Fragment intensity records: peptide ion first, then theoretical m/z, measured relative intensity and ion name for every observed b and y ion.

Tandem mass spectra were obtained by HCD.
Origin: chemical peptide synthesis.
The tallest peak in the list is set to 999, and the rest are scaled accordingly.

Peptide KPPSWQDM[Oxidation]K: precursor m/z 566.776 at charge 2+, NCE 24
147.11 32 y1+
226.15 183 b2+
294.15 362 y2+
409.18 19 y3+
410.24 6 b4+
420.21 5 b7++
454.20 40 y7++
493.72 21 b8++
502.73 999 y8++
537.23 11 y4+
596.32 14 b5+
723.31 14 y5+
810.35 23 y6+
839.40 318 b7+
907.40 367 y7+
986.44 36 b8+
1004.45 190 y8+

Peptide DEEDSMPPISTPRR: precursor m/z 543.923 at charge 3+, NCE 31
175.12 56 y1+
245.08 353 b2+
308.68 7 y5++
374.12 42 b3+
413.75 132 y7++
428.27 16 y3+
462.27 999 y8++
489.15 9 b4+
527.79 158 y9++
571.31 509 y10++
616.35 14 y5+
628.82 413 y11++
693.35 506 y12++
826.49 51 y7+
923.54 55 y8+

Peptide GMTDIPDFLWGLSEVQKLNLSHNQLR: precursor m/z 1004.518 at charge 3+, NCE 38
175.12 421 y1+
189.07 999 b2+
288.20 175 y2+
290.12 351 b3+
405.14 697 b4+
416.26 154 y3+
518.23 136 b5+
530.30 323 y4+
611.85 82 y10++
667.36 520 y5+
675.88 37 y11++
725.42 76 y12++
754.40 682 y6+
789.94 36 y13++
833.46 121 y14++
867.48 363 y7+
890.00 38 y15++
918.51 183 y16++
981.52 797 y8+
1011.55 120 y17++
1094.61 705 y9+
1141.62 44 y19++
1222.70 470 y10+
1247.66 77 y21++
1350.76 481 y11+
1449.83 251 y12+
1578.87 133 y13+
1665.90 325 y14+
1778.99 64 y15+
1836.01 289 y16+

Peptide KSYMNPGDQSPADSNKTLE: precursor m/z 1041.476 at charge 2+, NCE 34
148.06 173 y1+
216.13 179 b2+
379.20 240 b3+
490.29 509 y4+
510.24 868 b4+
511.22 110 b9++
531.26 129 y10++
595.29 127 y11++
604.33 185 y5+
624.28 999 b5+
691.36 278 y6+
721.33 332 b6+
778.36 125 b7+
806.39 169 y7+
893.38 818 b8+
911.41 601 b17++
967.95 125 b18++
974.48 701 y9+
1021.44 265 b9+
1061.51 232 y10+
1108.47 662 b10+
1391.59 147 b13+
1458.67 289 y14+